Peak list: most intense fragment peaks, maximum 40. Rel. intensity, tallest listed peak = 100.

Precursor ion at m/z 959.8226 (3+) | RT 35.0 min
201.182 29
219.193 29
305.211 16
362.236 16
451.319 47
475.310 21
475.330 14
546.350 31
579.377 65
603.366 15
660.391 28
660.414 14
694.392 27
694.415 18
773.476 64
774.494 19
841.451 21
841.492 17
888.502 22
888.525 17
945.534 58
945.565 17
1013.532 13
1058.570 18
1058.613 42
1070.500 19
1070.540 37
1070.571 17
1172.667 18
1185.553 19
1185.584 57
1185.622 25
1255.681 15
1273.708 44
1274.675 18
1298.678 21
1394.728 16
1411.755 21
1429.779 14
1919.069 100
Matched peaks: 451.319 = y1 +K[+304.2054]; 579.377 = y3 +GA; 694.415 = y4 +D; 1013.532 = y7 +GDF; 1070.540 = y8 +G; 1185.584 = y9 +D; 1298.678 = y10 +I; 362.236 = b1 +[+304.2054]-G; 475.310 = b2 +L; 546.350 = b3 +A; 603.366 = b4 +G; 660.391 = b5 +G; 773.476 = b6 +L; 888.502 = b7 +N[+0.9840]; 945.534 = b8 +G; 1058.613 = b9 +L; 1172.667 = b10 +N; 1273.708 = b11 +T; 1255.681 = b11-H2O; 1429.779 = b13-H2O; 305.211 = cleaved tag
Shortlist: {"[+304.2054]-GLAGGLN[+0.9840]GLNTSSMIDGGDFDGAK[+304.2054] selected as M+1": "90%"}
Monoisotopic mass: 2875.4483 Da; Cleavages seen: 18 of 23

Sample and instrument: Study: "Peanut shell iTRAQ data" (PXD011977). This one is from Arachis hypogaea. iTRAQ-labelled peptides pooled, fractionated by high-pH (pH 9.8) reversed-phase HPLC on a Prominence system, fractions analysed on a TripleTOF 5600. The sample: run type: fraction series; material: shell; extract: high-pH reversed-phase peptide fraction; itraq channels: mixed treatment conditions. The proteins had been digested by trypsin. The instrument was TripleTOF 5600.